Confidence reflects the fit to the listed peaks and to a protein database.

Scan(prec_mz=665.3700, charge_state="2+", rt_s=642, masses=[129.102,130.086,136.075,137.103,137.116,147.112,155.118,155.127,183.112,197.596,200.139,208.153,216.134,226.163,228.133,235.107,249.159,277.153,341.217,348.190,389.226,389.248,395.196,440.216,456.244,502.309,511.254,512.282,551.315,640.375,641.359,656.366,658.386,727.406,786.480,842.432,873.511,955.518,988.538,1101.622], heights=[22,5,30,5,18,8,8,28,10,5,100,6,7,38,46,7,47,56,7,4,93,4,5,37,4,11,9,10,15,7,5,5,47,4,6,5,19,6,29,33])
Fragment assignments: 147.112 -> y(1) +K, 389.248 -> y(3) +NK, 658.386 -> y(6) +PTA, 786.480 -> y(7) +K, 873.511 -> y(8) +S, 988.538 -> y(9) +D, 1101.622 -> y(10) +L, 551.315 -> y(10)²⁺, 228.133 -> b(2) +NI, 341.217 -> b(3) +L, 456.244 -> b(4) +D, 129.102 -> y(1)-H2O, 130.086 -> y(1)-NH3, 640.375 -> y(6)-H2O, 641.359 -> y(6)-NH3, 200.139 -> a(2), 656.366 -> parent-NH3²⁺, 216.134 -> int(SK), 512.282 -> int(PTANK)
Plausible peptides:
1) NILDSKPTANKK selected as M+1 (prob. 0.90)
Theoretical neutral mass: 1327.7460 Da
Matched intensity: 47%
Protein: Coronin-1C (CORO1C, Q9ULV4)
Residues: 408-419
Organism: Homo sapiens

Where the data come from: This one is from Homo sapiens. Sample details: strain: HEK293; material: cells; extract: total proteome; method: SILAC labelling; fraction: 11. Digested with trypsin. Precursors were fragmented using HCD.